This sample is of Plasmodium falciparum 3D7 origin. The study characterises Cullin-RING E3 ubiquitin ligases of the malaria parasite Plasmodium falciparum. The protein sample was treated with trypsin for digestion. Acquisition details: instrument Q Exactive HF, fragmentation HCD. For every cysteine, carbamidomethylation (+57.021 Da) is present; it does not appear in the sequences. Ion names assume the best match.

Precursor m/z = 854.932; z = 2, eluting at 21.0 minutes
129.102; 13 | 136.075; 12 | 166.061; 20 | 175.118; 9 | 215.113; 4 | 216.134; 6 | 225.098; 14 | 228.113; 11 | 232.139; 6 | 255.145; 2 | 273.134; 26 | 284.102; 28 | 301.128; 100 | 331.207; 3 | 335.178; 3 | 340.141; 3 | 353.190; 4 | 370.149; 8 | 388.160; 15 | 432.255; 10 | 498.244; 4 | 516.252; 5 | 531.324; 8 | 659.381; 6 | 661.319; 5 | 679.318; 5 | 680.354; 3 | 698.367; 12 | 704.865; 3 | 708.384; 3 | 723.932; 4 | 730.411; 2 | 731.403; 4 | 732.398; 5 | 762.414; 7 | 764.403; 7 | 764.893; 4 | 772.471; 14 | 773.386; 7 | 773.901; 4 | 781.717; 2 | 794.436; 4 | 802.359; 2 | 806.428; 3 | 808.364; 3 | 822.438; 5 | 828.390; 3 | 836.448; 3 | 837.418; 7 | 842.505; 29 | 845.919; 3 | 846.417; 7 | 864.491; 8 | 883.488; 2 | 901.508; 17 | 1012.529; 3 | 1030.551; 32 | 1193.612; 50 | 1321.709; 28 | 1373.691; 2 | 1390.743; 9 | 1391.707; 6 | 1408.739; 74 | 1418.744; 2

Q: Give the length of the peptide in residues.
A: A total of 14 residues.

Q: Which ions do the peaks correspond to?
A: Y immonium (136.075), y1 (175.118), y2-NH3 (215.113), internal-SK (216.134), internal-HS (225.098), y2 (232.139), a2 (273.134), b2 (301.128), y3 (331.207), internal-HSK (353.190), b3-H2O (370.149), b3 (388.160), y4 (432.255), b4-H2O (498.244), b4 (516.252), y5 (531.324), y6 (659.381), b5 (679.318), y13-H2O^2+ (764.403), y13-NH3^2+ (764.893), y7 (772.471), b6 (808.364), p-NH3^2+ (846.417), y8 (901.508), y9 (1030.551), y10 (1193.612), y11 (1321.709), y12-NH3 (1391.707), y12 (1408.739)

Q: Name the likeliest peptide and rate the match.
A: YHSKYEELQVTVGR, 0.99

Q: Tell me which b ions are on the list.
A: b2, b3, b4, b5 and b6.

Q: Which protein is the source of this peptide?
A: Keratin, type II cytoskeletal 2 epidermal (KRT2, P35908, Homo sapiens), residues 371 to 384.

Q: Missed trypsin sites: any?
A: 1, namely after K4.